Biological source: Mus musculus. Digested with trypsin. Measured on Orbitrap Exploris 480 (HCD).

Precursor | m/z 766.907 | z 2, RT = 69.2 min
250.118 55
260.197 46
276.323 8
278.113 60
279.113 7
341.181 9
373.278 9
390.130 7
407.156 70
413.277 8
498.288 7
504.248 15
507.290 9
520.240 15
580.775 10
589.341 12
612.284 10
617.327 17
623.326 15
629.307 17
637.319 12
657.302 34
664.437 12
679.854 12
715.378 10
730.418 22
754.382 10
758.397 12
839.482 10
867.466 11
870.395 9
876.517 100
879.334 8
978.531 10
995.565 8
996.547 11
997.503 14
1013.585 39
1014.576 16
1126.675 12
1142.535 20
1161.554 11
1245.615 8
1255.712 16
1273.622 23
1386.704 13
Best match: NYELHPDKYILK (prob. 0.99)
Calculated monoisotopic mass: 1531.8035 Da | Neutral mass: 1531.799 Da | Order not fixed by the main ion series: N1-Y2, P6-D7, K8-Y9
Annotated peaks: y7 at 876.517, b3 at 407.156, b2 at 278.113, a2 at 250.118, y2 at 260.197, y8 at 1013.585, b5 at 657.302, b10 at 1273.622, internal-PDKYIL at 730.418, b9-H2O at 1142.535, a5 at 629.307, internal-PDKYI at 617.327, y10 at 1255.712, internal-PDKY at 504.248, b4 at 520.240, b11 at 1386.704, precursor-NH3^2 at 758.397, y9 at 1126.675, y5 at 664.437, b10^2 at 637.319, y8-NH3 at 996.547, b9^2 at 580.775, internal-PDK at 341.181, y8^2 at 507.290, y3 at 373.278, y8-H2O at 995.565, b3-NH3 at 390.130, y8-H2O^2 at 498.288